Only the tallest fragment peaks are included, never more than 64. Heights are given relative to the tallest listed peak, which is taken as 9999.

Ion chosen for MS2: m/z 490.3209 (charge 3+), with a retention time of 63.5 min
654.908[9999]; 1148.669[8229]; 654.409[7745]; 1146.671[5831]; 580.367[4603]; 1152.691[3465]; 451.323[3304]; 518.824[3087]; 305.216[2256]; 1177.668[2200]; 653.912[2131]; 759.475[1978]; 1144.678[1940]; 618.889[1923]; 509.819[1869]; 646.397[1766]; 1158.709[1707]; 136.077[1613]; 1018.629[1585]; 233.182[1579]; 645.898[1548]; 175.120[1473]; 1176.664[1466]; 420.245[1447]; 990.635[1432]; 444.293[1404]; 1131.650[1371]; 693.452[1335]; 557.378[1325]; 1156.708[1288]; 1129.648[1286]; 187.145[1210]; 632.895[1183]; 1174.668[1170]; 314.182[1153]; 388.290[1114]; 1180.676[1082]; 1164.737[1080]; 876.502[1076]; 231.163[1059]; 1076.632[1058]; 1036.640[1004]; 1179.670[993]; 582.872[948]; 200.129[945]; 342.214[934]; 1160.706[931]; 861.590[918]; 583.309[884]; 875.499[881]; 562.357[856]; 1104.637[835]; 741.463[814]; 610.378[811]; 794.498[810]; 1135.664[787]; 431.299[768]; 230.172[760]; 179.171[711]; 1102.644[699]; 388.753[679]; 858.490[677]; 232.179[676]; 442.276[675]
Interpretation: [+304.2071]-RLTTIEK[+304.2071]
Conf.: 65%
Other possibilities: [+304.2071]-RITTLEK[+304.2071], probability 30%
These differ only by I and L, which have the same mass.
Measured neutral mass: 1467.941 Da
Assignments for the first candidate: {"y1": 451.323, "y2": 580.367, "y3": 693.452, "y4": 794.498, "b1(2+)": 231.163, "b4(2+)": 388.753, "b6": 1018.629, "b6(2+)": 509.819, "y2-H2O": 562.357, "b2-NH3": 557.378, "b4-NH3": 759.475, "a6": 990.635, "cleaved tag": 305.216}

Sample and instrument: Sampled organism(s): Mus musculus. Experimental condition: run type: fraction series; material: hippocampus; fraction: 8. The proteins had been digested by trypsin. Mass spectrometer Orbitrap Exploris 480, fragmentation HCD.